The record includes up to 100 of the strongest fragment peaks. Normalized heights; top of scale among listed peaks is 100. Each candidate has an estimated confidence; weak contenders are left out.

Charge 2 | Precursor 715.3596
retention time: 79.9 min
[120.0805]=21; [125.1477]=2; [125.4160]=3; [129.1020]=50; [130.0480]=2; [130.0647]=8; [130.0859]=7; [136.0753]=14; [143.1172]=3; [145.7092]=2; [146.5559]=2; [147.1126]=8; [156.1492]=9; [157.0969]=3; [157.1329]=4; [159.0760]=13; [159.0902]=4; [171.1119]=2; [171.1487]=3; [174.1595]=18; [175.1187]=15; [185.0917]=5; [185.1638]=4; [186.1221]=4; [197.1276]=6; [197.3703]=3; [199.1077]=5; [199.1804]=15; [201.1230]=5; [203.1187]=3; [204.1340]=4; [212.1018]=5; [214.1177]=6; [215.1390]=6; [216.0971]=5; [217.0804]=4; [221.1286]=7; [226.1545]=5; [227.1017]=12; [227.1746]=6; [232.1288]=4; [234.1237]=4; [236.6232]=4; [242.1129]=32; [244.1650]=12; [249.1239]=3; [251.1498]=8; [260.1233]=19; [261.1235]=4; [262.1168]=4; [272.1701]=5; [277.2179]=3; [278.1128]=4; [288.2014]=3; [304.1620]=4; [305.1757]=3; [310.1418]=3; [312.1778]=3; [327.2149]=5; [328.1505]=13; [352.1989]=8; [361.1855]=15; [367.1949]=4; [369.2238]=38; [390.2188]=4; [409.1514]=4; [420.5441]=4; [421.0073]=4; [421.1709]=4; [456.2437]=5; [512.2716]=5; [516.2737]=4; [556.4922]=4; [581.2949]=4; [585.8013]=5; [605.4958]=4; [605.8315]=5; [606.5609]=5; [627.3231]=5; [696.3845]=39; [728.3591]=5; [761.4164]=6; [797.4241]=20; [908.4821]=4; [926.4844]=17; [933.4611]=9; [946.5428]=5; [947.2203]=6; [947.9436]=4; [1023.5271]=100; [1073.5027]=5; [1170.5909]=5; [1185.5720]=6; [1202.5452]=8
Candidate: TGTFPETPMVPPR
P(correct): 0.99
Alternative assignments: none
Elemental formula: C64H100N16O19S; Error: -1.7 ppm; Intensity explained: 46%; Bonds covered: 7 of 12; From protein: 1-acyl-sn-glycerol-3-phosphate acyltransferase delta (AGPAT4, Q9NRZ5); Protein's organism: Homo sapiens; Measured neutral mass: 1428.705 Da
Explained peaks:
120.0805 → imm. F
159.0760 → b2
171.1119 → internal TP-CO
175.1187 → y1
197.1276 → internal VP
199.1077 → internal TP
221.1286 → internal TF-CO
227.1017 → internal PE
232.1288 → a3
242.1129 → b3-H2O
249.1239 → internal TF
260.1233 → b3
272.1701 → y2
310.1418 → internal PET-H2O
328.1505 → internal PET
352.1989 → y3-NH3
369.2238 → y3
390.2188 → y7-H2O^2+
512.2716 → y9^2+
585.8013 → y10^2+
627.3231 → y11-H2O^2+
696.3845 → y6
1023.5271 → y9
1170.5909 → y10

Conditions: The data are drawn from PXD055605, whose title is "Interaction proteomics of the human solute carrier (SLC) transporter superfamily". Organism of origin: Homo sapiens. Experimental condition: strain: HEK 293 Jump In T-REx; material: cells; genotype: overexpression of strep-HA-tagged SLC15A3; treatment: doxycycline induction; dose: 1 µg/mL doxycycline; time: 24 h induction; medium: high-glucose DMEM with 10% FBS; extract: StrepTactin affinity purification. Cleavage enzyme: trypsin. How were the spectra acquired? On Q Exactive, using HCD.